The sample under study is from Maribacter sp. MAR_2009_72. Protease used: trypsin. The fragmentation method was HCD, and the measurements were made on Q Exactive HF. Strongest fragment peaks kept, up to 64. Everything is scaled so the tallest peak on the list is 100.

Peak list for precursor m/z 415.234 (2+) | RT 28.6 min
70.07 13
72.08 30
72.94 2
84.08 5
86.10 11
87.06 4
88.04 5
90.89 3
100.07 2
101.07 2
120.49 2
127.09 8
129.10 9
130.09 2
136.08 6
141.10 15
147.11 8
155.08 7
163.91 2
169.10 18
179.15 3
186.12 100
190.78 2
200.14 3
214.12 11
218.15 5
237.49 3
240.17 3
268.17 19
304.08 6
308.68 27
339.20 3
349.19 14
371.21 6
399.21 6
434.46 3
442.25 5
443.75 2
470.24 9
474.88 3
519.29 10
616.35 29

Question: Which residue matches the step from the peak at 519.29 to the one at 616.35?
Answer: The observed gap, 97.06, agrees with the residue mass of proline (P), 97.05.

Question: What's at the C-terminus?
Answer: It is lysine (K).

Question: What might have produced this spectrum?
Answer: NVPGIMAK
P(correct): 0.99

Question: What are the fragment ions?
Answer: a2 186.12, immonium V 72.08, y6 616.35, y6^2 308.68, int PGI 268.17, y3 349.19, immonium P 70.07, immonium L/I 86.10, b2 214.12, y5 519.29, int PGIMA 470.24, y1-H2O 129.10, int PG-CO 127.09, y1 147.11, int PG 155.08, int PGIM 399.21, immonium K-NH3 84.08, y2 218.15, a1 87.06, y2-H2O 200.14, y1-NH3 130.09

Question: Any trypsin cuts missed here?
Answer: No site was missed.